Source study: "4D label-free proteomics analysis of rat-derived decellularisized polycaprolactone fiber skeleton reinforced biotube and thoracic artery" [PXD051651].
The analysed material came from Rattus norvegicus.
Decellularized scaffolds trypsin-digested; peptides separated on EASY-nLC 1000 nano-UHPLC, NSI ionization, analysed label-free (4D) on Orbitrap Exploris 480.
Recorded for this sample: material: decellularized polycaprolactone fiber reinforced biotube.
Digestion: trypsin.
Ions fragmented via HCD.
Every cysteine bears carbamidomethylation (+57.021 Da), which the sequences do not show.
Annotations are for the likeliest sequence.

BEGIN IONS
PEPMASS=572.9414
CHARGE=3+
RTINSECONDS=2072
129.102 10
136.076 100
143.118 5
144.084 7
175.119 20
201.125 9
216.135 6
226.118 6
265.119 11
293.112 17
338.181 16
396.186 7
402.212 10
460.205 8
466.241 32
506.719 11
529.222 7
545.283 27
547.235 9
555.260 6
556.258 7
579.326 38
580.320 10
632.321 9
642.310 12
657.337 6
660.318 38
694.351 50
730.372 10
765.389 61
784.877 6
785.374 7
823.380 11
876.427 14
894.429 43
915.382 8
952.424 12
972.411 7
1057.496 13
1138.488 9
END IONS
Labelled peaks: 136.076 -> immonium Y; 175.119 -> y1; 201.125 -> internal-SI; 216.135 -> b2; 265.119 -> b5-H2O^2+; 293.112 -> internal-YE; 338.181 -> y2; 460.205 -> b4; 466.241 -> y3; 529.222 -> b5-H2O; 547.235 -> b5; 579.326 -> y4; 632.321 -> a6; 642.310 -> b6-H2O; 660.318 -> b6; 694.351 -> y5; 765.389 -> y6; 823.380 -> b7; 876.427 -> y7-H2O; 894.429 -> y7; 952.424 -> b8; 1057.496 -> y8; 1138.488 -> b10
Putative peptide: SKEDSIYEADLQYR - 99%
PTMs: none; Calculated monoisotopic mass: 1715.8002 Da; Share of listed intensity explained: 78%; Protein match: Integrin alpha-1 (Itga1, P18614); Residues whose order the peaks leave open: S1-K2, E3-D4